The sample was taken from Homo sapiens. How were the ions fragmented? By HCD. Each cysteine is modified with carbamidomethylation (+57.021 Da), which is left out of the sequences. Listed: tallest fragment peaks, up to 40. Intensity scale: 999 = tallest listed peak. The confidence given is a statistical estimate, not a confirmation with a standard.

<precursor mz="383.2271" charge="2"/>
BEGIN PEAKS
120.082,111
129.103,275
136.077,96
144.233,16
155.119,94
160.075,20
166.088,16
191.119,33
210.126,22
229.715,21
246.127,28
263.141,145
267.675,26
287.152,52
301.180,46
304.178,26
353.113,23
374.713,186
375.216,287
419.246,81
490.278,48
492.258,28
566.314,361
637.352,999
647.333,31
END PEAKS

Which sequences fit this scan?
KAFRPF
How sure: very strong, 99%

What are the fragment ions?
[(166.088, "y1 +F"), (263.141, "y2 +P"), (419.246, "y3 +R"), (566.314, "y4 +F"), (637.352, "y5 +A"), (374.713, "parent-NH3++"), (304.178, "int. FR"), (375.216, "int. AFR"), (120.082, "immonium F")]

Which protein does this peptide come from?
5-hydroxytryptamine receptor 3C (HTR3C, Q8WXA8), residues 52 to 57.

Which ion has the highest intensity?
Peak at m/z 637.352, assigned y5: the last 5 residues (AFRPF), charge 1+.